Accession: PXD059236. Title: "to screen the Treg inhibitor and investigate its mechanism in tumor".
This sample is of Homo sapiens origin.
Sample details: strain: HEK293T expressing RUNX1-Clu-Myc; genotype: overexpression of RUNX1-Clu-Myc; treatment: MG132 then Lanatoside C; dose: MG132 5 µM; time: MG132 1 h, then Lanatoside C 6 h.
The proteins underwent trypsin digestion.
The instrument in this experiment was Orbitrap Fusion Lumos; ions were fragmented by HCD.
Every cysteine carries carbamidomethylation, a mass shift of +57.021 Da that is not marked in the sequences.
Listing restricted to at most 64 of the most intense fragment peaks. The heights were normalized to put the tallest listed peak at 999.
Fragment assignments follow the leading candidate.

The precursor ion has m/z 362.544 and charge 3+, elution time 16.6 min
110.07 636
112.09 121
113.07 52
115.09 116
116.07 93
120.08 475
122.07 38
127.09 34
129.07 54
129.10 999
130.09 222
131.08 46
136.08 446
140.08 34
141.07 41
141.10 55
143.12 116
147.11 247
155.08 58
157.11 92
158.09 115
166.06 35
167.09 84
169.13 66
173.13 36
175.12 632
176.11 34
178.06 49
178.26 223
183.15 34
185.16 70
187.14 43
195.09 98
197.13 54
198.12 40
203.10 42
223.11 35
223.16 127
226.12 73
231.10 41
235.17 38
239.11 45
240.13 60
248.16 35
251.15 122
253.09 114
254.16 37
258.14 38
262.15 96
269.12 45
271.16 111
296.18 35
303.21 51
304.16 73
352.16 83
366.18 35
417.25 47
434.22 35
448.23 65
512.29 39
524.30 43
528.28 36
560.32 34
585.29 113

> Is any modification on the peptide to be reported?
Nope.

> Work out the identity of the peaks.
175.12 y1 +R, 304.16 y2 +E, 417.25 y3 +L, 157.11 b2++ +RR, 271.16 b4++ +LD, 158.09 y1-NH3, 528.28 y4-NH3, 296.18 b2-NH3, 524.30 b4-NH3, 112.09 R-NH3 immonium

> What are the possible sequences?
{"RRLDQLER": "99%"}

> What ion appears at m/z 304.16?
Ion: y2. m/z: 304.16. Corresponds to the last 2 residues (ER), charge 1+.

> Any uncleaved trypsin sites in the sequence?
Cleavage did not occur after R1 and R2; the total is 2.